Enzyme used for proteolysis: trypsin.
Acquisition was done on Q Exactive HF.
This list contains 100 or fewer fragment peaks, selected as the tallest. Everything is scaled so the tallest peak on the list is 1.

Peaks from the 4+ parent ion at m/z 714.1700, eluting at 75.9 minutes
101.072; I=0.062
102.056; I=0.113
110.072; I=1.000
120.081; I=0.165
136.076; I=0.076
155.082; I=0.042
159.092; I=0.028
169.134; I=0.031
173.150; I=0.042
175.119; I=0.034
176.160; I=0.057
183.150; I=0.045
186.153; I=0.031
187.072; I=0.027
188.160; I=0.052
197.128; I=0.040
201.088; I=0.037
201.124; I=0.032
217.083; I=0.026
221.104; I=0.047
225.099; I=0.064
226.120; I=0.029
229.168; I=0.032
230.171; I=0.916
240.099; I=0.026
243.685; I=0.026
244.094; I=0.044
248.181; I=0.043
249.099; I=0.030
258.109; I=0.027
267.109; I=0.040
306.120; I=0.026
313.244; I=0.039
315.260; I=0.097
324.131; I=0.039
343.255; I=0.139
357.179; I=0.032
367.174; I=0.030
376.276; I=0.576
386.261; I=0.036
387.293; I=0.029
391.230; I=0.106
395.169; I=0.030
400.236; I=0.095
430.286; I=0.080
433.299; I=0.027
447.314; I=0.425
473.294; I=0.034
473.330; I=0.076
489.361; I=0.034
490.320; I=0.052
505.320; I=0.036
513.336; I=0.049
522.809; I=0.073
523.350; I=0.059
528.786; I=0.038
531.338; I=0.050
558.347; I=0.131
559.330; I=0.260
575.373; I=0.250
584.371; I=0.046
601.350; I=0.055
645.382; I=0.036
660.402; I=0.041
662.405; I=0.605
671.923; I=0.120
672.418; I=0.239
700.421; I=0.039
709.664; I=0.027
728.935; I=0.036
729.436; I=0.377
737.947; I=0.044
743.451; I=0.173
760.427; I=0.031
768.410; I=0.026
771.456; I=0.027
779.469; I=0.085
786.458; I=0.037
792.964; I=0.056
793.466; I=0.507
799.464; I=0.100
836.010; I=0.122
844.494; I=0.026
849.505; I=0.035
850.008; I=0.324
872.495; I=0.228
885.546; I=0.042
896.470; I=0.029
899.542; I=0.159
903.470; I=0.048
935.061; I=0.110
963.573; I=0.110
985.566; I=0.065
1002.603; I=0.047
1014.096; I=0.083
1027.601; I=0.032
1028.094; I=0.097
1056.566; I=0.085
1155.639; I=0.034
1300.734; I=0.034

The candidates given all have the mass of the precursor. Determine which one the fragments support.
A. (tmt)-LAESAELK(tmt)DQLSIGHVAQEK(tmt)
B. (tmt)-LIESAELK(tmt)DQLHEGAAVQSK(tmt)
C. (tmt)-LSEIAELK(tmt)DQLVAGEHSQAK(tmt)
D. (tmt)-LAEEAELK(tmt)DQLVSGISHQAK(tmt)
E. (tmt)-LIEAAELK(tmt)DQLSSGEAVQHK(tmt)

(tmt)-LSEIAELK(tmt)DQLVAGEHSQAK(tmt), candidate C.

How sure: 90%
Annotated peaks: 110.072 = immonium H, 230.171 = whole tag, 662.405 = y4, 376.276 = y1, 793.466 = b10++, 447.314 = y2, 729.436 = b9++, 850.008 = b11++, 559.330 = b3, 575.373 = y3, 672.418 = b4, 872.495 = b6, 743.451 = b5, 899.542 = b12++, 343.255 = b1, 558.347 = y3-NH3, 671.923 = b8++, 102.056 = immonium E, 935.061 = b13++, 963.573 = b14++, 391.230 = y5-H2O++, 799.464 = y5, 1028.094 = b15++, 315.260 = a1, 400.236 = y5++, 1056.566 = y8, 430.286 = b2, 225.099 = HS internal, 101.072 = immonium Q, 601.350 = K(tmt)DQ internal, 531.338 = a3, 244.094 = DQ internal, 267.109 = EH internal, 324.131 = GEH internal, 528.786 = y8++, 201.088 = AE internal, 645.382 = y4-NH3, 1155.639 = y9, 473.294 = K(tmt)D internal, 357.179 = DQL internal, 760.427 = b17+++, 395.169 = AGEH internal, 249.099 = EH-H2O internal, 258.109 = AGE internal, 187.072 = GE internal, 709.664 = precursor-H2O++++, 240.099 = AGE-H2O internal, 306.120 = GEH-H2O internal, 217.083 = SE internal